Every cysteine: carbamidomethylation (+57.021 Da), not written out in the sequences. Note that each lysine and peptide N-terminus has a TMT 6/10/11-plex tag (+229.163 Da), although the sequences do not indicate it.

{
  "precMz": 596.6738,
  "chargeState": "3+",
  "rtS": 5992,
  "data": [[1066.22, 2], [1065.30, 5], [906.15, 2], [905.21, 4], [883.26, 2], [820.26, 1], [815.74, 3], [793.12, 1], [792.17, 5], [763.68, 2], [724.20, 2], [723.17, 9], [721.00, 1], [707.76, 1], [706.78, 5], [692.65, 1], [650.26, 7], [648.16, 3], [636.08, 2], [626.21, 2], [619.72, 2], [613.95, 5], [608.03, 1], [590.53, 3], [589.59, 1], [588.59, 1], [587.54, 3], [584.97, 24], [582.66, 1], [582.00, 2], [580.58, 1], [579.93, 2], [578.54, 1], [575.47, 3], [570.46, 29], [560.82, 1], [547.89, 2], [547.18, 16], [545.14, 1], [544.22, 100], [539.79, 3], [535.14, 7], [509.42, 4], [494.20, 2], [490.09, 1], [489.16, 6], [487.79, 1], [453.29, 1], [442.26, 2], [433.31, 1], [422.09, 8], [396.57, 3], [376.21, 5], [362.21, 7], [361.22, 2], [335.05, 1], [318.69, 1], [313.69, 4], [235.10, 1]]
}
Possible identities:
#1 AFCLALCPHLK - confident, 99%
Modifications: only the fixed ones | Mass error: +0.2 ppm | Share of listed intensity explained: 22% | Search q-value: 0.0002 | From protein: Zinc finger FYVE domain-containing protein (Zfyve9, A2A8R0) | Species: Mus musculus
Peaks accounted for: 313.69 y3^2, 362.21 y4^2, 376.21 y1, 396.57 b5^2, 489.16 y2, 490.09 y2 isotope, 626.21 y3, 650.26 b9^2, 706.78 b10^2, 723.17 y4, 724.20 y4 isotope, 792.17 b5, 793.12 b5 isotope, 905.21 b6, 906.15 b6 isotope, 1065.30 b7, 1066.22 b7 isotope

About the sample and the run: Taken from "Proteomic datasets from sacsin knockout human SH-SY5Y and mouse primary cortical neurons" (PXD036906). Sample source (organism): Mus musculus. The peptides come from proteins digested with trypsin. Spectra were acquired by CID fragmentation. Fragments were measured at unit resolution, so match them within 0.5 m/z.